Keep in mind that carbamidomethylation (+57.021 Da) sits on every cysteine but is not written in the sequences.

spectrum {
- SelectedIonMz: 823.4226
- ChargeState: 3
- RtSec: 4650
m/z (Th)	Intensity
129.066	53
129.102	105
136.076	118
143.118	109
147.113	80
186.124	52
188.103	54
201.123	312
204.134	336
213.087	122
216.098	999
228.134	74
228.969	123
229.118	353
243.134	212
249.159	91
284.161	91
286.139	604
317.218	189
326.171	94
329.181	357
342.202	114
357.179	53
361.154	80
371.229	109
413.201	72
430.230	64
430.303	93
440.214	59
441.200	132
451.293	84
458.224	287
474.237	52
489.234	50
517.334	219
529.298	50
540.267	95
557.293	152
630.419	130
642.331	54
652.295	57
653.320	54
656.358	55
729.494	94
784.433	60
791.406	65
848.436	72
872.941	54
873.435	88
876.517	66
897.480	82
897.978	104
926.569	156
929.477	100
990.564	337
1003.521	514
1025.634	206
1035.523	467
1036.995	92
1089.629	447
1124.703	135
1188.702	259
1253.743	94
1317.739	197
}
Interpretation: DLGIPDIYYITGLADALGEM[Oxidation]RR
P(correct): 0.90
Modified residues: oxidation on M20 | Calculated monoisotopic mass: 2467.2417 Da | Error: +1.7 ppm | Intensity explained: 31% | Bonds covered: 8 of 21 | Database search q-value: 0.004 | Measured neutral mass: 2467.246 Da | Residues whose order the peaks leave open: D1-L2, P5-D6, Y9-I10, T11-D15, A16-R22
Fragment assignments: {"y7": 848.436, "y12 2+": 653.320, "y14 2+": 791.406, "y15 2+": 872.941, "y16 2+": 929.477, "y18 2+": 1035.523, "b2": 229.118, "b3": 286.139, "y16-CH4SO 2+": 897.480, "y18-CH4SO 2+": 1003.521, "a2": 201.123, "int(IPD)": 326.171, "int(IYY)": 440.214, "int(PDIY)": 489.234, "int(PDIYY)": 652.295, "immonium Y": 136.076, "y15 2+ iso1": 873.435, "y16-CH4SO 2+ iso1": 897.978}

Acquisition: Recorded for this sample: organism: Metallosphaera javensis; material: whole cells; treatment: none (host monoculture). The proteins were cleaved with trypsin. For these measurements the instrument was Orbitrap Exploris 480 and fragmentation was done by HCD.